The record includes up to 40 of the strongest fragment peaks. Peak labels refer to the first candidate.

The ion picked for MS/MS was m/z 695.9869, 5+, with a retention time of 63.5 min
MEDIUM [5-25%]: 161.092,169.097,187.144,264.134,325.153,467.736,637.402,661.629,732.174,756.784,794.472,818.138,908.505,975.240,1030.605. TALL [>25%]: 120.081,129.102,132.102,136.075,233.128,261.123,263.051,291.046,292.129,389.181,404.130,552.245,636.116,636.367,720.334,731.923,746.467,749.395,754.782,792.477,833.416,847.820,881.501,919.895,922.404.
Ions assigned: 161.09 -> y2 | 847.82 -> y24³⁺ | 881.50 -> y25³⁺ | 261.12 -> b2 | 389.18 -> b3 | 552.25 -> b4 | 720.33 -> b6 | 833.42 -> b7 | 792.48 -> y16-H2O²⁺ | 233.13 -> a2 | 169.10 -> int(PA) | 264.13 -> int(YQ-CO) | 292.13 -> int(YQ) | 136.08 -> Y immonium
Suggested sequence: PYQYPALTPEQKKELSDIAHRIVAPGKGILAA with an M+1 precursor, probability 60%; or other, probability 40%
Precursor neutral mass: 3474.898 Da (M+1 peak)

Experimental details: The biological material was derived from Homo sapiens. Conditions of this sample: material: cell lysate; method: SILAC, Q Exactive; silac pair: MCF-10A vs MCF-7. Peptide fragmentation: HCD.